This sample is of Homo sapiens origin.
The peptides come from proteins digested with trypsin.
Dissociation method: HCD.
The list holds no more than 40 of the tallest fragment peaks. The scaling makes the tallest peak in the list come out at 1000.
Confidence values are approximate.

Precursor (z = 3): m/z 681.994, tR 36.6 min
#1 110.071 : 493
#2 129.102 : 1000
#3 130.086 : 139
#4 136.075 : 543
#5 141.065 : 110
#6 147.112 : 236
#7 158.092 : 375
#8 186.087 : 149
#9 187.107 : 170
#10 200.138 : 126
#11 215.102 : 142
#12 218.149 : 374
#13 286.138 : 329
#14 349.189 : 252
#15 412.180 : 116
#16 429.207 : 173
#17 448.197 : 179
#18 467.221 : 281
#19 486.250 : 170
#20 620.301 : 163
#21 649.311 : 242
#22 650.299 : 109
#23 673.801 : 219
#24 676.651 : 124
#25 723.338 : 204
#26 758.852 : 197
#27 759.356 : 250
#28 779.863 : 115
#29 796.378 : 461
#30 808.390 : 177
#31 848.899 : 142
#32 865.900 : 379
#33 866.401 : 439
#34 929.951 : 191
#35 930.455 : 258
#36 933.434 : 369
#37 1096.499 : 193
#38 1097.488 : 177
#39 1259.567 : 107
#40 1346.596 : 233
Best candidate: NAKDVAVSYYHFYHMAK
Assignment confidence: 0.99
Also possible: none
Modified residues: none
Elemental formula: C95H134N24O25S
Calculated monoisotopic mass: 2042.9673 Da
Share of listed intensity explained: 93%
Cleavages seen: 15 of 16
Fragment assignments: [(147.11, "y_1"), (218.15, "y_2"), (349.19, "y_3"), (486.25, "y_4"), (649.31, "y_5"), (796.38, "y_6"), (933.43, "y_7"), (467.22, "y_7++"), (1096.50, "y_8"), (1259.57, "y_9"), (1346.60, "y_10"), (673.80, "y_10++"), (723.34, "y_11++"), (758.85, "y_12++"), (808.39, "y_13++"), (865.90, "y_14++"), (929.95, "y_15++"), (620.30, "y_15+++"), (186.09, "b_2"), (429.21, "b_4"), (779.86, "b_13++"), (129.10, "y_1-H2O"), (130.09, "y_1-NH3"), (200.14, "y_2-H2O"), (412.18, "b_4-NH3"), (930.46, "b_9-H2O"), (158.09, "a_2"), (187.11, "internal VS"), (215.10, "internal DV"), (286.14, "internal DVA"), (448.20, "internal YHF"), (110.07, "imm. H"), (136.08, "imm. Y"), (759.36, "y_12++ M+1"), (866.40, "y_14++ M+1")]